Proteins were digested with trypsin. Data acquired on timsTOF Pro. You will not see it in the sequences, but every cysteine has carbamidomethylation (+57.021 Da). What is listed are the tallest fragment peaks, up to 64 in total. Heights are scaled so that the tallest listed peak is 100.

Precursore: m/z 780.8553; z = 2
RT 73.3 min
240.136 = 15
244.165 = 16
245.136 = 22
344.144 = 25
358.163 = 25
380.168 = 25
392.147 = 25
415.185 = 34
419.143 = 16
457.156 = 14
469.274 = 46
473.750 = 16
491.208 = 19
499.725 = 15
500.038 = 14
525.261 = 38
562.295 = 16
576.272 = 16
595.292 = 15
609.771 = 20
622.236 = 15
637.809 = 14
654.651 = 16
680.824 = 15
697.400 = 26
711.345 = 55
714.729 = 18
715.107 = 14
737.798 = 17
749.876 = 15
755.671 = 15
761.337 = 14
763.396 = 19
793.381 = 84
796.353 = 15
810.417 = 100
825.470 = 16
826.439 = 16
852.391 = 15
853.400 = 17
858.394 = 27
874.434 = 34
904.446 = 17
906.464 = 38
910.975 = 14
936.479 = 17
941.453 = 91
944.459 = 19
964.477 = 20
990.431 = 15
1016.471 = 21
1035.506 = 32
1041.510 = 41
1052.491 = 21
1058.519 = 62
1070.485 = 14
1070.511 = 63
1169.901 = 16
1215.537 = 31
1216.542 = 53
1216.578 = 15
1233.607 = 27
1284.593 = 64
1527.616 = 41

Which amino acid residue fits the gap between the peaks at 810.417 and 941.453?
Subtraction gives 131.036, which matches the residue mass of methionine (M) (131.040).

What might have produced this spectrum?
FEDVEMVWSQYK
Assignment confidence: firm

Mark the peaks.
525.261: y4
711.345: y5
810.417: y6
941.453: y7
1070.485: y8
1284.593: y10
392.147: b3
491.208: b4
793.381: y6-NH3
1052.491: y8-H2O
576.272: y9-H2O^2
344.144: int(EDV)